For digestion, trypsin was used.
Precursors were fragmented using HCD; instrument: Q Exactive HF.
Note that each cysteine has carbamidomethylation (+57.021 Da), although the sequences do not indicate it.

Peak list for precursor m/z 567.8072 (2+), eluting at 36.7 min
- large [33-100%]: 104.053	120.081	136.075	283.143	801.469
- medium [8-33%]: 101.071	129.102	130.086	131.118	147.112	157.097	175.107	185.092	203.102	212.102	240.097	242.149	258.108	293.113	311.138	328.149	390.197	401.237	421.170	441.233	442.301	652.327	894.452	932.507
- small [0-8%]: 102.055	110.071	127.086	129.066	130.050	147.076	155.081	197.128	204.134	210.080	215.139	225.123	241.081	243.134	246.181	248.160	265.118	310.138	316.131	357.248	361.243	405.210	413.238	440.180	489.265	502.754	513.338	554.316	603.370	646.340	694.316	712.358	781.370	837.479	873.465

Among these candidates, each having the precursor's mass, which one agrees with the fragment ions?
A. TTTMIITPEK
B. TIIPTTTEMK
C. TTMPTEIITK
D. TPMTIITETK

Answer: C
b and y ions that find a matching peak: 3 for A, 2 for B, 8 for C and 2 for D.

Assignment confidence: almost certain
Peak labels:
y1: 147.11
y2: 248.16
y3: 361.24
y5: 603.37
y7: 801.47
y7++: 401.24
y8: 932.51
b2: 203.10
y1-H2O: 129.10
y1-NH3: 130.09
b2-H2O: 185.09
b3-H2O: 316.13
a2: 175.11
int(PTE-H2O): 310.14
int(PTE): 328.15
int(PTEI): 441.23
int(PTEII): 554.32
Imm-E: 102.06
Imm-M: 104.05